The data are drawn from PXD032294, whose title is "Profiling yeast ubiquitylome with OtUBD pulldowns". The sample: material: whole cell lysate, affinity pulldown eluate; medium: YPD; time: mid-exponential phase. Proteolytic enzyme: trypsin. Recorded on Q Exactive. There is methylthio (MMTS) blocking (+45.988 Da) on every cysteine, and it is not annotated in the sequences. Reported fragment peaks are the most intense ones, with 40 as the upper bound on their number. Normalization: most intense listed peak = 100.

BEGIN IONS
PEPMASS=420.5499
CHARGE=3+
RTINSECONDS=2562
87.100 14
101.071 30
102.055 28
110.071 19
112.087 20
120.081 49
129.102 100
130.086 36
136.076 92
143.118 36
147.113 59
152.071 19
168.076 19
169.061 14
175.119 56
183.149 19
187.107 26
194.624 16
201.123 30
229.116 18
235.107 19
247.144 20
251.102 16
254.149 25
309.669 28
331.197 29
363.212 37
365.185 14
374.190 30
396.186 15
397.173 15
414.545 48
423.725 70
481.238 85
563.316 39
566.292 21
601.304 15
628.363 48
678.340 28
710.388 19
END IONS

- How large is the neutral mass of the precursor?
  1258.628 Da, i.e. (m/z − 1.00728) × 3.

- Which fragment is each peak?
  175.119 y1
194.624 y3^2
309.669 y5^2
374.190 y6^2
423.725 y7^2
481.238 y8^2
566.292 y10^2
601.304 y5-17
365.185 y6-18^2
168.076 b2-18
169.061 b2-17
396.186 b4-18
397.173 b4-17
101.071 a1
414.545 parent-18^3
102.055 Imm-E
112.087 Imm-R-17

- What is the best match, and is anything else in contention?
  1. QGIDVETEGRR, 99%